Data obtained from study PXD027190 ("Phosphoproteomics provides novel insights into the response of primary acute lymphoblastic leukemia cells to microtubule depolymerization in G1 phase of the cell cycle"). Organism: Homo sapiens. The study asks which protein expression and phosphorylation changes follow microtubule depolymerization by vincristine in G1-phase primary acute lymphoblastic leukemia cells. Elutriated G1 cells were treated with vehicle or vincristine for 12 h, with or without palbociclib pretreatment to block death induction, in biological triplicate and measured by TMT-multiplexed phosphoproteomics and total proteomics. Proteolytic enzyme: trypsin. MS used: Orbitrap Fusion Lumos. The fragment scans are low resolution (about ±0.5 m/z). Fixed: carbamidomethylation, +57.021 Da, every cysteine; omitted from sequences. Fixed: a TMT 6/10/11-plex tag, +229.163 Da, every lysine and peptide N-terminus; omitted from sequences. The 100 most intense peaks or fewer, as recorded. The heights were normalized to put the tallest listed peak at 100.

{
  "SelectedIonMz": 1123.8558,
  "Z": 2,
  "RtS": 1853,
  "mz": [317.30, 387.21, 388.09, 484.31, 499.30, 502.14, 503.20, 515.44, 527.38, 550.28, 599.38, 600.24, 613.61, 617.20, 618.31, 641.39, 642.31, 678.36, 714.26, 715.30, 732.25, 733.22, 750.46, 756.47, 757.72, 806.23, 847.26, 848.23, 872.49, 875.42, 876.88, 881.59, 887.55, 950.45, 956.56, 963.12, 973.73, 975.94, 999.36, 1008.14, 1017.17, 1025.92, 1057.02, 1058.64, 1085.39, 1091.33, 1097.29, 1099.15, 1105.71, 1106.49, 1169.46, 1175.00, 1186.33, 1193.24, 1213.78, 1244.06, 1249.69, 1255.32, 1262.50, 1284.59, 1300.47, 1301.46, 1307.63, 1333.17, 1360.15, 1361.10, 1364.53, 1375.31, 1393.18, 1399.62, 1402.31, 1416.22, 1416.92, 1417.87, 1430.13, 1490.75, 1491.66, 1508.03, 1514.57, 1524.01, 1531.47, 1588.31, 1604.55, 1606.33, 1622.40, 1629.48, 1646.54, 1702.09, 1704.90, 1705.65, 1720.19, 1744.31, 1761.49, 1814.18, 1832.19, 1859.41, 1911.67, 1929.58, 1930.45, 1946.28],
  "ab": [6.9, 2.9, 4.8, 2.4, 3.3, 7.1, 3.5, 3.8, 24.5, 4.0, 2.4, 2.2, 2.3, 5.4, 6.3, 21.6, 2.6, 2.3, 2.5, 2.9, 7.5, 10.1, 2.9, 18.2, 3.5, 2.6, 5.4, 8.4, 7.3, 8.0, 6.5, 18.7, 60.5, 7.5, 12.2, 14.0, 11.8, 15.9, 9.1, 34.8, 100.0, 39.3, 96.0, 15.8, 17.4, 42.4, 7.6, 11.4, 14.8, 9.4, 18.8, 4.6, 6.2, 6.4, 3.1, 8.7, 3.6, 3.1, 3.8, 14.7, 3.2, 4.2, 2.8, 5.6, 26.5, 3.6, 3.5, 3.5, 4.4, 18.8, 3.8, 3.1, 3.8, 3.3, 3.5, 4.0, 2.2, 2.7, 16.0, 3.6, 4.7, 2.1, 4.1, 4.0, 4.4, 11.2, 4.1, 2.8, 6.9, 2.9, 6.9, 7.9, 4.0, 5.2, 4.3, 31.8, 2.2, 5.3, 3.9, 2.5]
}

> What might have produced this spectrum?
SPLNDMS[Phospho]DDDDDDDSS[Phospho]D (very likely); alternatively SPLNDMS[Phospho]DDDDDDDS[Phospho]SD (long shot)
The fragments leave the site open.

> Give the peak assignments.
317.30 is b1, 388.09 is y3, 499.30 is a3, 527.38 is b3, 618.31 is y5, 641.39 is b4, 642.31 is b4 iso1, 715.30 is y6-H2O, 733.22 is y6, 756.47 is b5, 848.23 is y7, 887.55 is b6, 956.56 is b7-H3PO4, 963.12 is y8, 1169.46 is b8, 1193.24 is y10, 1284.59 is b9, 1301.46 is b10-H3PO4, 1360.15 is y11, 1361.10 is y11 iso1, 1399.62 is b10, 1514.57 is b11, 1531.47 is b12-H3PO4, 1588.31 is y13-H2O, 1606.33 is y13, 1622.40 is y14-H3PO4, 1629.48 is b12, 1646.54 is b13-H3PO4, 1761.49 is b14-H3PO4, 1859.41 is b14, 1929.58 is b15-NH3

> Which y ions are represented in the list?
y3, y5, y6, y7, y8, y10, y11 and y13.